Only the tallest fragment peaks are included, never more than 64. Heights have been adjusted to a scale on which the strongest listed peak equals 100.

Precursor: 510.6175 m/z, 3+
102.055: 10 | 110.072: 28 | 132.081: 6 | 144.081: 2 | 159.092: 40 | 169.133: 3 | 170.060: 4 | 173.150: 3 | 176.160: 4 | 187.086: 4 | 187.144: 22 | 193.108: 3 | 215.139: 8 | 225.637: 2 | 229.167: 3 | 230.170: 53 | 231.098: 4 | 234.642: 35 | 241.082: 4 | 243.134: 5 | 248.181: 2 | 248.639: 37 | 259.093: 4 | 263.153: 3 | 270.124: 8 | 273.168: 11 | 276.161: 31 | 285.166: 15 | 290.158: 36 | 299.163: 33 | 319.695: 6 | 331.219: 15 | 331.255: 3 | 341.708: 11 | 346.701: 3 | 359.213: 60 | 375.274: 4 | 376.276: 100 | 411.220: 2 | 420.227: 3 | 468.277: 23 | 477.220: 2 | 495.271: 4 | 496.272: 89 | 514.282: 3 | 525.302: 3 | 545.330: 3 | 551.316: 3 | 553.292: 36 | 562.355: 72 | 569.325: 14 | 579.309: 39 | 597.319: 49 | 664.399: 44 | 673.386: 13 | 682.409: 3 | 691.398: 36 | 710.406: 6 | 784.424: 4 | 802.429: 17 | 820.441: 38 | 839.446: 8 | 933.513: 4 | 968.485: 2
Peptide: (+229.16)-EHTIEEWK(+229.16)
Match confidence: very strong, 99%
Competing matches: none found
Formula: C64[13C]8H110N14[15N]2O20
Calculated monoisotopic mass: 1528.8291 Da
Mass error: +1.0 ppm
Share of listed intensity explained: 78%
Bonds covered: 7 of 7
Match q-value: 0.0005
Neutral mass: 1528.831 Da
Residues the ladder does not order: none
Interpreted peaks:
ion	m/z
Imm-E	102.055
Imm-H	110.072
Imm-W	159.092
internal-TI-28	187.144
internal-TI	215.139
intact tag	230.170
internal-EE-28	231.098
internal-EE-18	241.082
internal-IE	243.134
b2^2+	248.639
internal-EE	259.093
y2-17^2+	273.168
b3-18^2+	290.158
b3^2+	299.163
a1	331.219
b4-18^2+	346.701
b1	359.213
y1	376.276
b5-18^2+	411.220
b5^2+	420.227
a2	468.277
b2	496.272
y2-17	545.330
y2	562.355
a3	569.325
b3-18	579.309
b3	597.319
y3-18	673.386
a4	682.409
y3	691.398
b4	710.406
y4-18	802.429
y4	820.441
b5	839.446
b6	968.485

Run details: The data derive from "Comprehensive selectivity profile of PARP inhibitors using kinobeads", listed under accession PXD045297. The sample derives from Homo sapiens. Lysate mix (HEK293, K-562, placenta, HepG2) incubated with kinobeads and inhibitor dose series (30 uM start, 5-fold dilution); TMT labelled, no offline fractionation, Orbitrap LC-MS/MS. Conditions of this sample: material: lysate mix of HEK293, K-562, HepG2 cells and placenta; method: kinobeads pull-down, TMT labelled. Proteins were cut into peptides with trypsin.